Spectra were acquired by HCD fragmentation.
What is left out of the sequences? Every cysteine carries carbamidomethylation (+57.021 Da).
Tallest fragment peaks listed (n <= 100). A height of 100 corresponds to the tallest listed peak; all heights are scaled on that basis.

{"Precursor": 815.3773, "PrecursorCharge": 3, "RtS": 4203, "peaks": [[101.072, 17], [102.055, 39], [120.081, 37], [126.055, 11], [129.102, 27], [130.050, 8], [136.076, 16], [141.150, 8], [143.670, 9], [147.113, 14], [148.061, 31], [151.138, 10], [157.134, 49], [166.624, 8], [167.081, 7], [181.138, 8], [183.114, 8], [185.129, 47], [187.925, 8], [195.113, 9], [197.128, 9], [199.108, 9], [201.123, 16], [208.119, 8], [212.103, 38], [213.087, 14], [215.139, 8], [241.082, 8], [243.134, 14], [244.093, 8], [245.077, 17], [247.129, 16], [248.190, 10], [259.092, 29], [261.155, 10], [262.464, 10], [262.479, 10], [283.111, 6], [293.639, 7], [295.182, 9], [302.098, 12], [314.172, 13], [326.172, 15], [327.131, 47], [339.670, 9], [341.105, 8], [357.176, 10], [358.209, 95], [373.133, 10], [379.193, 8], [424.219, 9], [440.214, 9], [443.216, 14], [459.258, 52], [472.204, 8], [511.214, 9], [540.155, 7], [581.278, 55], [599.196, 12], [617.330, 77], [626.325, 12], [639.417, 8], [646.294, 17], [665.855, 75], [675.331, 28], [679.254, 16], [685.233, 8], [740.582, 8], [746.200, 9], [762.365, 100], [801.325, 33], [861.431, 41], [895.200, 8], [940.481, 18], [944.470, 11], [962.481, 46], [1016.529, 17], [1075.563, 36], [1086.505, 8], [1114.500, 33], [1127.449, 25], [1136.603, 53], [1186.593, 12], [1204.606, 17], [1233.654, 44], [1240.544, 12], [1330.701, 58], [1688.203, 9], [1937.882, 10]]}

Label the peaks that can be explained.
147.113: y1; 261.155: y2; 358.209: y3; 459.258: y4; 675.331: y6; 762.365: y7; 861.431: y8; 962.481: y9; 1075.563: y10; 1204.606: y11; 185.129: b2; 314.172: b3; 443.216: b4; 801.325: b8; 1127.449: b11; 1240.544: b12; 129.102: y1-H2O; 944.470: y9-H2O; 1186.593: y11-H2O; 157.134: a2; 244.093: EGG internal; 327.131: PDN internal; 357.176: NIE internal; 373.133: EEGG internal; 440.214: PDNI internal; 472.204: DNIE internal; 102.055: E immonium

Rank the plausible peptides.
AIEEEGGDPDNIELTVSTDTPNK
Confidence in the match: high, 90%

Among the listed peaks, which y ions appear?
y1, y2, y3, y4, y6, y7, y8, y9, y10 and y11.

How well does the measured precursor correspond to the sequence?
The m/z calculates to 815.3819, so the error is -5.6 ppm.

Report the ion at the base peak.
Peak m/z 762.365 -> y7: the last 7 residues (STDTPNK), charge 1+.